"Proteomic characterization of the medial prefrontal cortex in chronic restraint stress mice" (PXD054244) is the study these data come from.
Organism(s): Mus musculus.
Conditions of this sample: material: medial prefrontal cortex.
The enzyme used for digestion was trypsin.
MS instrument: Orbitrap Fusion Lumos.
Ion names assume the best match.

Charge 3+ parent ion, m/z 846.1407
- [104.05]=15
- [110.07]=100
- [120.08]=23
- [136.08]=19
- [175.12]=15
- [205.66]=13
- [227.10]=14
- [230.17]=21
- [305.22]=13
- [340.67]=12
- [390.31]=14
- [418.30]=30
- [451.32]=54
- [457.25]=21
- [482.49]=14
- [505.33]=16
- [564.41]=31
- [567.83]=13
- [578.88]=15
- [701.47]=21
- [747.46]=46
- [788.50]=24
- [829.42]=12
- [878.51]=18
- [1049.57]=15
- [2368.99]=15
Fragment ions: 451.32 (y1), 564.41 (y2), 701.47 (y3), 788.50 (y4), 418.30 (b1), 505.33 (b2), 747.46 (b4), 878.51 (b5), 1049.57 (b7), 390.31 (a1), 104.05 (Imm-M), 110.07 (Imm-H), 305.22 (cleaved tag)
Sequence: [TMTpro]-ISIEMNGTLEDQLSHLK[TMTpro]
ID confidence: 99%
Modifications: a TMTpro tag on the N-terminus and a TMTpro tag on K17 | Chemical formula: C98[13C]14H188N24[15N]4O35S | Backbone bonds with an ion: 9 of 16 | Protein match: Alpha-actinin-4 (Actn4, P57780) | Organism: Mus musculus | Order not fixed by the main ion series: I3-E4, N6-G7, T8-L13